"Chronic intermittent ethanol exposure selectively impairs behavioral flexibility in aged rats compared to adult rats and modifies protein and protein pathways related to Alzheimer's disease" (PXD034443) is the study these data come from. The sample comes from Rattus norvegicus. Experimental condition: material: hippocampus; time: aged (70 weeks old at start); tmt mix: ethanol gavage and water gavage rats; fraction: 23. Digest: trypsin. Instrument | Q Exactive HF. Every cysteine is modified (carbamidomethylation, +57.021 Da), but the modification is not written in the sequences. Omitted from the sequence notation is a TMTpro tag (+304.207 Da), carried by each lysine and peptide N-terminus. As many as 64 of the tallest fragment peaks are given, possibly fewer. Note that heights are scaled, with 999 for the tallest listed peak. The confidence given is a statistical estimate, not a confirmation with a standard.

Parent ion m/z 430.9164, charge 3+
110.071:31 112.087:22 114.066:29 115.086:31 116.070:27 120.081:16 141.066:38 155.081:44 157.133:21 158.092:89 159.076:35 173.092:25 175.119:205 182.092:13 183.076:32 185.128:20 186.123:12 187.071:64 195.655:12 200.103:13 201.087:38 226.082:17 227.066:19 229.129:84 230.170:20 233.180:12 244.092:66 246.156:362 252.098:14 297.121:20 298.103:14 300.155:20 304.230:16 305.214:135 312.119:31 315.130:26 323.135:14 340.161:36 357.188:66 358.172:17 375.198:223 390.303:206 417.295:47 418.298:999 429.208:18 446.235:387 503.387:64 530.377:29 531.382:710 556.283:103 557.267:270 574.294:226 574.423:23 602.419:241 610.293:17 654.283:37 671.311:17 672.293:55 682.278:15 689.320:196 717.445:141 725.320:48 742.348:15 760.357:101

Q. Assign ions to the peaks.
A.
y1	175.119
y2	246.156
y3	375.198
y4	446.235
y5	574.294
y6	689.320
y7	760.357
b1	418.298
b2	531.382
b3	602.419
b4	717.445
y1-NH3	158.092
y2-NH3	229.129
y3-H2O	357.188
y3-NH3	358.172
y4-NH3	429.208
y5-H2O	556.283
y5-NH3	557.267
y6-H2O	671.311
y6-NH3	672.293
y7-H2O	742.348
a1	390.303
a2	503.387
a3	574.423
int LA-CO	157.133
int AD-CO	159.076
int AE-CO	173.092
int AE-H2O	183.076
int LA	185.128
int AD	187.071
int QA	200.103
int AE	201.087
int DQ	244.092
int LAD	300.155
int ADQ	315.130
imm(R-NH3)	112.087
tag ion	305.214

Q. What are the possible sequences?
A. LLADQAEAR 0.99

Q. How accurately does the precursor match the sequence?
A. Theoretical m/z = 430.9161, thus error = +0.7 ppm.

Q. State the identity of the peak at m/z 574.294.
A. The peak at m/z 574.294 belongs to y5, i.e. the last 5 residues (QAEAR), charge 1+.

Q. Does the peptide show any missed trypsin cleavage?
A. The peptide contains none.

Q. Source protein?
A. Large ribosomal subunit protein eL19 (Rpl19, P84100), residues 154 to 162; it is shared, with other genes numbering 1.